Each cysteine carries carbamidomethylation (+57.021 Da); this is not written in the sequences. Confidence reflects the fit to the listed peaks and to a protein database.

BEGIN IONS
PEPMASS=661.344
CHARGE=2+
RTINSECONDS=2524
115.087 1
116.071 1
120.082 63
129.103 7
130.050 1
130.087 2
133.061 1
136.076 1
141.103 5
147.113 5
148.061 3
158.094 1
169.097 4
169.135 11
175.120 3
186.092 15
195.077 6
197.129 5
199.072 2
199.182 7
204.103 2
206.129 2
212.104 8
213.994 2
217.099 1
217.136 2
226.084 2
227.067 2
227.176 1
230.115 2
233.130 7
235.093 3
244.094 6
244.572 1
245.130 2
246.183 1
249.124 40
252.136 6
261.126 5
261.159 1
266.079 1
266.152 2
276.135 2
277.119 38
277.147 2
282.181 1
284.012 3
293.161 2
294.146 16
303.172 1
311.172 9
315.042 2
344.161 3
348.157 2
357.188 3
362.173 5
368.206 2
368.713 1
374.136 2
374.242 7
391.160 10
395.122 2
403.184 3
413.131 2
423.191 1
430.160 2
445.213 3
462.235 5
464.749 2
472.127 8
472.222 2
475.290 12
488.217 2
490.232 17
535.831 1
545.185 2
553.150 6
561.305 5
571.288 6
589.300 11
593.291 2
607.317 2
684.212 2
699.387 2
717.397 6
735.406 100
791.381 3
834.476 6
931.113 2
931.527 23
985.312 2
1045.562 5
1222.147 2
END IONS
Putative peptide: FENPVPYTGAVK - 99%
Molecular formula: C62H92N14O18 | From protein: Endoplasmic reticulum resident protein 29 (ERP29, P30040) | Protein positions: 126-137 | Measured neutral mass: 1320.673 Da
Ion assignments:
F immonium	120.082
y1-H2O+	129.103
y1-NH3+	130.087
Y immonium	136.076
y1+	147.113
int. PV-CO	169.135
int. PV	197.129
int. NP	212.104
int. EN-H2O	226.084
int. TGA	230.115
int. PY-CO	233.130
int. EN	244.094
y2+	246.183
a2+	249.124
int. PY	261.126
b2+	277.119
int. NPV	311.172
int. PYT-H2O	344.161
int. PYT	362.173
y7++	368.206
b3-NH3+	374.136
y4+	374.242
b3+	391.160
y5+	475.290
b4+	488.217
int. PYTGA	490.232
int. PYTGAV	589.300
y7-H2O+	717.397
y7+	735.406
y8+	834.476
y9+	931.527
y10+	1045.562

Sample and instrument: The origin of the sample is Homo sapiens. Which fragmentation method? HCD.